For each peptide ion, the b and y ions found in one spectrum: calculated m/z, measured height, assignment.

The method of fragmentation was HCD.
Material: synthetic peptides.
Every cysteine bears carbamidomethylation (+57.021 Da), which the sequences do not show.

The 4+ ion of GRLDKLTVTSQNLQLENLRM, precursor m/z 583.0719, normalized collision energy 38
<peaks>
150.058 | 6 (y1)
214.130 | 3 (b2)
306.159 | 10 (y2)
342.214 | 4 (b6++)
392.737 | 5 (b7++)
419.243 | 15 (y3)
442.241 | 17 (b4)
492.795 | 12 (b9++)
533.286 | 47 (y4)
536.311 | 13 (b10++)
570.336 | 12 (b5)
600.341 | 25 (b11++)
657.362 | 55 (b12++)
662.329 | 75 (y5)
683.420 | 11 (b6)
713.904 | 12 (b13++)
775.413 | 100 (y6)
777.934 | 2 (b14++)
784.468 | 7 (b7)
883.536 | 11 (b8)
903.472 | 47 (y7)
984.584 | 4 (b9)
1016.556 | 3 (y8)
</peaks>

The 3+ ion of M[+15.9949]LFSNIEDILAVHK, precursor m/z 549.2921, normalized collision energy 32
<peaks>
147.113 | 13 (y1)
227.642 | 1 (y4++)
261.127 | 36 (b2)
284.172 | 76 (y2)
340.726 | 8 (y6++)
383.240 | 28 (y3)
398.240 | 8 (y7++)
408.195 | 43 (b3)
454.277 | 73 (y4)
462.761 | 6 (y8++)
495.227 | 6 (b4)
519.303 | 7 (y9++)
567.361 | 100 (y5)
576.325 | 7 (y10++)
609.270 | 37 (b5)
619.841 | 14 (y11++)
680.445 | 31 (y6)
693.375 | 17 (y12++)
722.354 | 35 (b6)
749.917 | 2 (y13++)
795.472 | 85 (y7)
851.397 | 3 (b7)
924.515 | 60 (y8)
966.424 | 22 (b8)
1037.599 | 9 (y9)
1079.508 | 3 (b9)
1151.642 | 3 (y10)
1238.674 | 4 (y11)
</peaks>

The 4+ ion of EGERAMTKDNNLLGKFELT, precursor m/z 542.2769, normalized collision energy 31
<peaks>
120.066 | 100 (y1)
233.150 | 11 (y2)
404.234 | 5 (y7++)
472.215 | 4 (b4)
509.261 | 8 (y4)
509.735 | 5 (b9++)
566.756 | 10 (b10++)
602.305 | 12 (b16+++)
623.778 | 67 (b11++)
637.356 | 8 (y5)
645.319 | 14 (b17+++)
680.320 | 25 (b12++)
683.014 | 7 (b18+++)
694.377 | 100 (y6)
696.380 | 8 (y12++)
736.862 | 5 (b13++)
765.372 | 12 (b14++)
775.340 | 16 (b7)
807.461 | 57 (y7)
829.420 | 6 (b15++)
903.435 | 6 (b8)
</peaks>

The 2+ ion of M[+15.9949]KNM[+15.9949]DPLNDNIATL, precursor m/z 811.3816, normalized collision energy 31
<peaks>
132.102 | 16 (y1)
233.150 | 100 (y2)
276.138 | 34 (b2)
304.187 | 13 (y3)
390.181 | 8 (b3)
431.694 | 5 (b7++)
488.715 | 11 (b8++)
537.216 | 24 (b4)
546.228 | 37 (b9++)
603.250 | 89 (b10++)
652.243 | 87 (b5)
659.792 | 66 (b11++)
695.310 | 14 (b12++)
745.834 | 5 (b13++)
862.380 | 30 (b7)
970.520 | 7 (y9)
976.423 | 13 (b8)
1091.450 | 14 (b9)
1205.493 | 28 (b10)
1318.577 | 12 (b11)
1389.614 | 7 (b12)
</peaks>